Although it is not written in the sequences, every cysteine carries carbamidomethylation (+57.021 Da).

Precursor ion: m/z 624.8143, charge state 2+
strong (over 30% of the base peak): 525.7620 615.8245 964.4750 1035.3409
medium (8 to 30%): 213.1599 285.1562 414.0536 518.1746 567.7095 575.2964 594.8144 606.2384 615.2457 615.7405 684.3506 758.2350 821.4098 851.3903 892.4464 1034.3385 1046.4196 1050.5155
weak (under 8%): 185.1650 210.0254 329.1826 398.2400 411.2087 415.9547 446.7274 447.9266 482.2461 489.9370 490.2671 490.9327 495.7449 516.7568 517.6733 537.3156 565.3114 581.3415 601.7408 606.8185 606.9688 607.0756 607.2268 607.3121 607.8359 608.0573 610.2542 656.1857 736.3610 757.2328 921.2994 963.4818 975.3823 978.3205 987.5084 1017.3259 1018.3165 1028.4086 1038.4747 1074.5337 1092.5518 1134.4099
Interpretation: NGLIDDFDIAR
Posterior probability: 0.90
Modifications: none
Molecular formula: C54H85N15O19
Calculated mass: 1247.6146 Da
Cleavages seen: 3 of 10
Source protein: Cell division protein FtsA (ftsA, P63764)
Protein positions: 43-53
Observed mass: 1247.614 Da
Stretches of unproven order: N1-L3, D6-R11
What each peak is: b3 285.1562 | b4 398.2400 | y6 736.3610 | y7 851.3903 | y8 964.4750

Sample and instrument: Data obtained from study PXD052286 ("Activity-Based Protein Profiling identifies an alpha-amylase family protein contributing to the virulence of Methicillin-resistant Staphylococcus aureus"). The sample is from Staphylococcus aureus. Live cells labelled with biotinylated probes (2 µM) or DMSO, lysed in RIPA, streptavidin enrichment, on-bead trypsin digestion, C18 cleanup; nanoLC C18 60 min gradient, Orbitrap Exploris 480 DDA Top20; Proteome Discoverer 2.5. Conditions of this sample: strain: USA300 JE2; material: cells; medium: tryptic soy agar with 100 mM MgCl2; time: 24 h growth; extract: streptavidin enrichment of probe-labelled proteins. Proteins were cut into peptides with trypsin. Fragmentation was done with CID.